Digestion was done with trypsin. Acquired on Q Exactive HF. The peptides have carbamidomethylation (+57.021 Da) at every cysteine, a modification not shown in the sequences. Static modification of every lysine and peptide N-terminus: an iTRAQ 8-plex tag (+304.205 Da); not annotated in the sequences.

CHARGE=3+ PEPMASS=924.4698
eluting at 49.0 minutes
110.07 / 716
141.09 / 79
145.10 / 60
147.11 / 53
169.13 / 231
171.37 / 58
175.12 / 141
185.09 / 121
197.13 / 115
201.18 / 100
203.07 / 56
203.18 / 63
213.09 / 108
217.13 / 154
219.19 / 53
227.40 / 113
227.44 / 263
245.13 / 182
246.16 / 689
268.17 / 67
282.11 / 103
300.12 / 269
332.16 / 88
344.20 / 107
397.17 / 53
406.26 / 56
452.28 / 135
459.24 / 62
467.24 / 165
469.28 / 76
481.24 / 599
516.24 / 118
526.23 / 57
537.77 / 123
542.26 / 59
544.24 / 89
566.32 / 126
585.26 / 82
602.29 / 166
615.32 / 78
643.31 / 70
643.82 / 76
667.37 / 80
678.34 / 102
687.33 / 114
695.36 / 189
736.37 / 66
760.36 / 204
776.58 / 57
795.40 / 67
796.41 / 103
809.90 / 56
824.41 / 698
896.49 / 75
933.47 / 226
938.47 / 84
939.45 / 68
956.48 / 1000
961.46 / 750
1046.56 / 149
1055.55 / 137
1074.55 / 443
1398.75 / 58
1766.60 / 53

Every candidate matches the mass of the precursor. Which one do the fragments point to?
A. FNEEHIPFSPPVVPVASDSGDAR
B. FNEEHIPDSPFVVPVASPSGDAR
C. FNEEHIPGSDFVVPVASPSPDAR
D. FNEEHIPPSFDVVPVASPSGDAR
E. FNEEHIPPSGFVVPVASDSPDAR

B, FNEEHIPDSPFVVPVASPSGDAR. Number of matched b and y ions: 10 for A, 17 for B, 10 for C, 15 for D and 11 for E.

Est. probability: 99%
Peak annotations:
  956.48 y10
  961.46 b5
  110.07 imm. H
  824.41 b4
  246.16 y2
  481.24 b5^2+
  1074.55 b6
  300.12 PDS internal
  169.13 VP-28 internal
  933.47 a5
  760.36 y8
  695.36 b3
  245.13 PF internal
  602.29 y6
  217.13 PF-28 internal
  1046.56 a6
  175.12 y1
  1055.55 y11
  452.28 b1
  566.32 b2
  537.77 b6^2+
  185.09 SP internal
  197.13 VP internal
  687.33 b9^2+
  213.09 PD internal
  344.20 PFV internal
  796.41 a4
  282.11 PDS-18 internal
  678.34 b3-17
  544.24 PDSPF internal
  332.16 SPF internal
  938.47 y10-18
  585.26 y6-17
  667.37 a3
  643.82 b8^2+
  643.31 PDSPFV internal
  939.45 y10-17
  268.17 PVA internal
  1398.75 y14
  203.07 DS internal
  397.17 PDSP internal